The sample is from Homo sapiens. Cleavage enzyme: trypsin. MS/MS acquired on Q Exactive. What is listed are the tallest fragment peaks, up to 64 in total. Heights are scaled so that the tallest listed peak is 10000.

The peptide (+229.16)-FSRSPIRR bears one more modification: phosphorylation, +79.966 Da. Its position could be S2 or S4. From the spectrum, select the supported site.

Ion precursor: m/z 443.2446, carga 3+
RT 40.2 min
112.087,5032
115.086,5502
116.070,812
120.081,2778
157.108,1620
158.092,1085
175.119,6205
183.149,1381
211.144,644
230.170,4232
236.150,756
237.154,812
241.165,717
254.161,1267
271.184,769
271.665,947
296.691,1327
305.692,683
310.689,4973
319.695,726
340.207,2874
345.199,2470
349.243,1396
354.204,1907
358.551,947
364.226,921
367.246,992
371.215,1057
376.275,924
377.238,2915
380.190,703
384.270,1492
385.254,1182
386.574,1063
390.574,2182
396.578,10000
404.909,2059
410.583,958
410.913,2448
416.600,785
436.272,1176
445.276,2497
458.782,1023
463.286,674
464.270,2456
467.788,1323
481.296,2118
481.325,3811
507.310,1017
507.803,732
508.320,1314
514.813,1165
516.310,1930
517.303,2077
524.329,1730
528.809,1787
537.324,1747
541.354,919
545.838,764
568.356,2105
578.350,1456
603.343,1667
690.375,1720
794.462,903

Localization to S4 is in line with b3++ at 310.689 and b2 at 464.270; localization to S2 is not. (+229.16)-FSRS(+79.97)PIRR, with S4 as the site.

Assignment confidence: 0.99
Peak identities:
y1 +R: 175.119
y4 +PIR: 541.354
y4++: 271.184
b1 +(+229.16)-F: 377.238
b2 +S: 464.270
b3++ +R: 310.689
y1-H2O: 157.108
y1-NH3: 158.092
y4-NH3: 524.329
y5-H3PO4++: 305.692
b3-NH3: 603.343
b4-H3PO4++: 345.199
a1: 349.243
a2: 436.272
precursor-H3PO4+++: 410.583
int PIR: 367.246
imm. R-NH3: 112.087
imm. F: 120.081
cleaved tag: 230.170